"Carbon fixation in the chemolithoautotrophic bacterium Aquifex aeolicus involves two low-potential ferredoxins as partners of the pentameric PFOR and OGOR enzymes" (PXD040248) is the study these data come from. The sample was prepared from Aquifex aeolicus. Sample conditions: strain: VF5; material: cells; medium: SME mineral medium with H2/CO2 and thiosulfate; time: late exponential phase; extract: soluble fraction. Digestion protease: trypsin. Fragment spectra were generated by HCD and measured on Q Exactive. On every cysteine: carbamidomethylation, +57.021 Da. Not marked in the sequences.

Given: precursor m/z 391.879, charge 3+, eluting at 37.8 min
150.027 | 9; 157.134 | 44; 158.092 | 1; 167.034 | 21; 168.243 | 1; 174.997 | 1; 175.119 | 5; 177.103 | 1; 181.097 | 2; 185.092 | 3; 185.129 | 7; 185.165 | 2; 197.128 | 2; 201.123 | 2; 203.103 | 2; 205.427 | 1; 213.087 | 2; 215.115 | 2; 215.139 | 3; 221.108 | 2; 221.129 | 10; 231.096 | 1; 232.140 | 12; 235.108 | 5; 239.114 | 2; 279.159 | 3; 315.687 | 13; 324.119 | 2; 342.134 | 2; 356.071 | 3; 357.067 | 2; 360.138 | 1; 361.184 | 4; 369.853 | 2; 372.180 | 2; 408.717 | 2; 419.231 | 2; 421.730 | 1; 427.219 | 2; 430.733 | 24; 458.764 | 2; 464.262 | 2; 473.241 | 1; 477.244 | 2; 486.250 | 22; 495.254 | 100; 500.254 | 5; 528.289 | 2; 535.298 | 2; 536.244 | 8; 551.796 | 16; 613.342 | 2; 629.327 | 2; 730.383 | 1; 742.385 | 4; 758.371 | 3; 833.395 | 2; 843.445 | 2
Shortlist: {"AIETEIREGR": "firm"}
Chemical formula: C48H84N16O18
Calculated mass: 1172.6149 Da
Matched intensity: 69%
Bond coverage: 7 of 9
Observed mass: 1172.615 Da
Residues the ladder does not order: T4-E5, I6-R7
Peak labels:
175.12  y1
232.14  y2
361.18  y3
181.10  y3(2+)
315.69  y5(2+)
430.73  y7(2+)
495.25  y8(2+)
551.80  y9(2+)
185.13  b2
158.09  y1-17
215.12  y2-17
613.34  y5-17
742.39  y6-17
421.73  y7-18(2+)
486.25  y8-18(2+)
157.13  a2
203.10  internal-ET-28
213.09  internal-ET-18
231.10  internal-ET
360.14  internal-ETE